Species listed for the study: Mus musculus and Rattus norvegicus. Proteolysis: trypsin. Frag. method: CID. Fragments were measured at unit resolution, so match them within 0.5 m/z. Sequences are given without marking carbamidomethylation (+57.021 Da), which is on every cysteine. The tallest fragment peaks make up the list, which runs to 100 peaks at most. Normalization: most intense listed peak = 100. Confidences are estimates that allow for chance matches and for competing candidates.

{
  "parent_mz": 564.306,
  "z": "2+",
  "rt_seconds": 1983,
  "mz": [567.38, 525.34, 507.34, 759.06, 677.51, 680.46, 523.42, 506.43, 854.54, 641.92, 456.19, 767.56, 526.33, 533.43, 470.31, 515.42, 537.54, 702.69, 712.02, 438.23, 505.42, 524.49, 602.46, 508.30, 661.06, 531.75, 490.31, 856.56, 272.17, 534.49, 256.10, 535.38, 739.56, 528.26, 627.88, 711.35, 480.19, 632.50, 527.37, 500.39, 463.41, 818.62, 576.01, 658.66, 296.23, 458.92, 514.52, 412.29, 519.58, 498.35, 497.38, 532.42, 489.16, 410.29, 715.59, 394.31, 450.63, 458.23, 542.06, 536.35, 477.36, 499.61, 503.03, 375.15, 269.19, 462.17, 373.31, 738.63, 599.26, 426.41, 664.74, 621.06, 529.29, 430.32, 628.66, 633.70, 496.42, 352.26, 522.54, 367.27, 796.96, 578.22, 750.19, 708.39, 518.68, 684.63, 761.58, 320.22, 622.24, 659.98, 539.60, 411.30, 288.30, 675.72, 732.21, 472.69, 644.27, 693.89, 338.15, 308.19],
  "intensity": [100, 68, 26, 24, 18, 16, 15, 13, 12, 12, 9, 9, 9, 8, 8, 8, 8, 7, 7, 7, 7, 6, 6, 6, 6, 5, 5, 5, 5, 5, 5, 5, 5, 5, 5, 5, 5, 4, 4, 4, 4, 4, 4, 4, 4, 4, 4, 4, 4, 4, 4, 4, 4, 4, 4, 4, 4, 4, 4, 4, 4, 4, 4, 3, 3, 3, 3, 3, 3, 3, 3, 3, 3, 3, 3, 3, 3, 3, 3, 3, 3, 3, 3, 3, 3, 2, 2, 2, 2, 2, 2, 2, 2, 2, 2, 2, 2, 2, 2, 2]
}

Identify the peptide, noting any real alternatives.
SSVSSLPPTPR
Reliability: 0.99

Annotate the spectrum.
y2	272.17
y3	373.31
y4	470.31
y5	567.38
y6	680.46
y7	767.56
y8	854.54
b9	856.56

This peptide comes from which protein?
SRC kinase signaling inhibitor 1 (Srcin1, A0A571BG39, Mus musculus), residues 1096 to 1106.

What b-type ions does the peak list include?
b9.

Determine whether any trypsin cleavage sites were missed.
No site was missed.

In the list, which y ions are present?
y2, y3, y4, y5, y6, y7 and y8.